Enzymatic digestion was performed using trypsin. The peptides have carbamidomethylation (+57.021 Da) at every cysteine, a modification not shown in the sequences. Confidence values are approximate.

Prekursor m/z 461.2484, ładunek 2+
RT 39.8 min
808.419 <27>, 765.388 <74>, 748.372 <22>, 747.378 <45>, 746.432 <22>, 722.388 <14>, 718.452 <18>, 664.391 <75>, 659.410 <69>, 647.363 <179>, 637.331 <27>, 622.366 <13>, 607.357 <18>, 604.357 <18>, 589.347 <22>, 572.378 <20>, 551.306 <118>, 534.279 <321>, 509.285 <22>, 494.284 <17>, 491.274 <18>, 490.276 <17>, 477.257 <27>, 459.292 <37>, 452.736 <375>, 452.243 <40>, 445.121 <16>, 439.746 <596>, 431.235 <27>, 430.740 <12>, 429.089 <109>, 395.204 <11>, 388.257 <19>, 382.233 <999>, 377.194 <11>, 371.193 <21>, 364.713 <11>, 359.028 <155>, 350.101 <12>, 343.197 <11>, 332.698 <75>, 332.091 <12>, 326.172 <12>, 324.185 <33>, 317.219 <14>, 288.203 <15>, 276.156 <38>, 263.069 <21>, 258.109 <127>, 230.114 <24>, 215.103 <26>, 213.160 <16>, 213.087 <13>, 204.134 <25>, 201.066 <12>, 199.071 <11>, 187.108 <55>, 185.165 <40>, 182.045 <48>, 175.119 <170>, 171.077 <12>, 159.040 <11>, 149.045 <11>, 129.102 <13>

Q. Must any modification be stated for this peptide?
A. Yes; carbamylation on the N-terminus.

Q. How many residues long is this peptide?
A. A total of 7 residues.

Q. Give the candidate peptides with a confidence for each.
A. [Carbamyl]-DVLGYRR (0.85)

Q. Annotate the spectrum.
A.
382.233 → y6^2
452.736 → precursor-NH3^2
534.279 → y4-NH3
647.363 → y5-NH3
175.119 → y1
258.109 → b2
551.306 → y4
332.698 → y5^2
664.391 → y5
747.378 → b6
452.243 → precursor-H2O^2
185.165 → int. VL-CO
276.156 → y4^2
324.185 → y5-NH3^2
477.257 → y3-NH3
230.114 → a2
746.432 → y6-NH3
371.193 → b3
490.276 → int. LGYR
494.284 → y3
213.160 → int. VL
377.194 → int. GYR
159.040 → b1
343.197 → a3